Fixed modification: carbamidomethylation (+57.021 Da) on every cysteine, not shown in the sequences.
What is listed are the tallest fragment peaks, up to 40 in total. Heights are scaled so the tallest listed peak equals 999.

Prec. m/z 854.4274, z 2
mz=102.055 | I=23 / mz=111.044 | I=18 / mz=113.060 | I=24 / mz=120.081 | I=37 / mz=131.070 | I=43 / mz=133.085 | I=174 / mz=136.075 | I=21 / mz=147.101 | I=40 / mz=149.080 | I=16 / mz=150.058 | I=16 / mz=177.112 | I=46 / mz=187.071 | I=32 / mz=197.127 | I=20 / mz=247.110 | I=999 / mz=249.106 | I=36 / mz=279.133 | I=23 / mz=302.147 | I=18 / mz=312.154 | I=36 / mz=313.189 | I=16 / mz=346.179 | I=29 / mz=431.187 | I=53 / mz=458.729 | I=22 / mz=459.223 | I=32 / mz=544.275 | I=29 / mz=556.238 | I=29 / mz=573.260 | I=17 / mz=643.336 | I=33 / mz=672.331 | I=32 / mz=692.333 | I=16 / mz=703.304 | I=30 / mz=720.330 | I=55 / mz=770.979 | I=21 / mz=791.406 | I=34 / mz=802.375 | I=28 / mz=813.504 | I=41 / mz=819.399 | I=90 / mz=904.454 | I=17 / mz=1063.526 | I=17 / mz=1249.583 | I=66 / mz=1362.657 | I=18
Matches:
* VPDVFNFPFGEIVPM - very strong
Calculated monoisotopic mass: 1706.8378 Da; Mass error: +1.4 ppm; Matched intensity: 72%; Cleavages seen: 9 of 14; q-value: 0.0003; Organism: Arabidopsis thaliana; Observed mass: 1706.840 Da; Cleavage: one end was not made by the enzyme
Peak assignments:
150.06,y1+ +M
247.11,y2+ +P
346.18,y3+ +V
197.13,b2+ +VP
312.15,b3+ +D
672.33,b6+ +VFN
819.40,b7+ +F
1063.53,b9+ +PF
1249.58,b11+ +GE
1362.66,b12+ +I
802.38,b7-NH3+
791.41,a7+
187.07,internal GE
302.15,internal PFG
431.19,internal PFGE
459.22,internal PDVF
544.28,internal PFGEI
573.26,internal PDVFN
720.33,internal PDVFNF
102.06,imm(E)
120.08,imm(F)

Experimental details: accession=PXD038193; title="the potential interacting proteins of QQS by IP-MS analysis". Source species: Arabidopsis thaliana. Sample details: material: anthers; time: flower stage 12-15; genotype: wild type; extract: anti-FLAG immunoprecipitation. Digest: trypsin. These are HCD spectra acquired on LTQ.